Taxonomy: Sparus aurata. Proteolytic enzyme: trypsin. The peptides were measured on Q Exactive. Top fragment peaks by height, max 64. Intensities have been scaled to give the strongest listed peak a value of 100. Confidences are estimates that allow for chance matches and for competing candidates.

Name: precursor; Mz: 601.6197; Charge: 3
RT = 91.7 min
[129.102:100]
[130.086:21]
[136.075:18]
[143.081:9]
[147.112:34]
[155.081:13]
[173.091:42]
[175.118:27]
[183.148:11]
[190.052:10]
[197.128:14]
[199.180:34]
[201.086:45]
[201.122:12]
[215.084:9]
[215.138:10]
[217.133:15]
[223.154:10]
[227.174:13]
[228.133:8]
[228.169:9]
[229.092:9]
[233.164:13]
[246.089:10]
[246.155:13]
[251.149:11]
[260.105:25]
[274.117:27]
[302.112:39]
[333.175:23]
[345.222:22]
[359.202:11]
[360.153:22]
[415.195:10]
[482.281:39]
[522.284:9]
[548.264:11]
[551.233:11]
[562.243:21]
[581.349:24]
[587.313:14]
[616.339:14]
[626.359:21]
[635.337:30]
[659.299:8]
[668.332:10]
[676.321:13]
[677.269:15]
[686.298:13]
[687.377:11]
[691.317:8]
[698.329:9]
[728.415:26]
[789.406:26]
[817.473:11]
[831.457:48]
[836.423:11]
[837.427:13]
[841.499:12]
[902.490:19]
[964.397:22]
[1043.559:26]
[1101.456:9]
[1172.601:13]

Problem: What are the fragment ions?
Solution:
mz,ion
175.118,y1 +R
345.222,y3 +GL
482.281,y4 +H
581.349,y5 +V
728.415,y6 +F
841.499,y7 +L
1043.559,y9 +SD
522.284,y9++
1172.601,y10 +E
201.086,b2 +AE
173.091,a2

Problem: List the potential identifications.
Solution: AEMNNAESDLFVHGLR
Assignment confidence: 99%

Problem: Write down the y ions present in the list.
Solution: y1, y3, y4, y5, y6, y7, y9 and y10.